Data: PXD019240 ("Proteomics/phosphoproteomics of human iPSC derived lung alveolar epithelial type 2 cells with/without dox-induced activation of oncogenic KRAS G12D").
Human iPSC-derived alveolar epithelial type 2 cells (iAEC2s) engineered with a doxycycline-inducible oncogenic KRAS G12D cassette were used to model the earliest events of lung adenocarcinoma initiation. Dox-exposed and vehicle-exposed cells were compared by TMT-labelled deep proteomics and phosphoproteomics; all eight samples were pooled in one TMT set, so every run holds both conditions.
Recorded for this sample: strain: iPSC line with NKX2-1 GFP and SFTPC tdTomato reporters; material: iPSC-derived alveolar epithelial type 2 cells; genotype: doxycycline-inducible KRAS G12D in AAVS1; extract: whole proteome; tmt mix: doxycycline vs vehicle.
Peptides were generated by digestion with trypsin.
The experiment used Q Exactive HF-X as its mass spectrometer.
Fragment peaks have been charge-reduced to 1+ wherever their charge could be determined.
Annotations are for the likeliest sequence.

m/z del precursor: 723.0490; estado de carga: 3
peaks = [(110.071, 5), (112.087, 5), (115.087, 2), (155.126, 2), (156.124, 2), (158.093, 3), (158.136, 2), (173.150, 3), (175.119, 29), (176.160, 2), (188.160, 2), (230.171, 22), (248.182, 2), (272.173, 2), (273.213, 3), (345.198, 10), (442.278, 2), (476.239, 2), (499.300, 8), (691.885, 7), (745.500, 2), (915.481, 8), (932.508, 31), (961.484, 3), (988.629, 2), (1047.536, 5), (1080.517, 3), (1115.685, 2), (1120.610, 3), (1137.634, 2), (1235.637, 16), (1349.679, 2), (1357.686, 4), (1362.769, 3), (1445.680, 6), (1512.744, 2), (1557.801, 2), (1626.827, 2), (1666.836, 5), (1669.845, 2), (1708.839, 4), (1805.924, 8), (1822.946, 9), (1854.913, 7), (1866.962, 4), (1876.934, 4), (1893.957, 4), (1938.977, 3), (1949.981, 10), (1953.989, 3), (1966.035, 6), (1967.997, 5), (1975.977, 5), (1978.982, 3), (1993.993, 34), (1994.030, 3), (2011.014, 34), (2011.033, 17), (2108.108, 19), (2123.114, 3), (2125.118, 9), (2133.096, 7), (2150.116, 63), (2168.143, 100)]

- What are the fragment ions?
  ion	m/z
y(1) +R	175.119
y(4) +PAV	442.278
y(5) +G	499.300
y(8) +NYR	932.508
y(9) +D	1047.536
b(1) +(+229.16)-D	345.198
b(2) +M	476.239
b(6)	1120.610
b(7) +D	1235.637
b(8) +N	1349.679
b(9) +Y	1512.744
b(13)	1893.957
y(1)-NH3	158.093
y(8)-NH3	915.481
b(11)-NH3	1708.839
b(13)-NH3	1876.934
R-NH3 immonium	112.087
tag ion	230.171

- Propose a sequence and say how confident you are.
  (+229.16)-DMTGK(+229.16)EDNYRGPAVR
How sure: 0.99

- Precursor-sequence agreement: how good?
  The theoretical value, m/z 723.0492, yields a relative error of -0.3 ppm.

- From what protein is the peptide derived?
  Coatomer subunit gamma-1 (COPG1, Q9Y678), residues 112 to 126.

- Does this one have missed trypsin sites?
  2 missed: after K5 and R10.

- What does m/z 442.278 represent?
  The peak at m/z 442.278 is y(4): the last 4 residues (PAVR), charge 1+.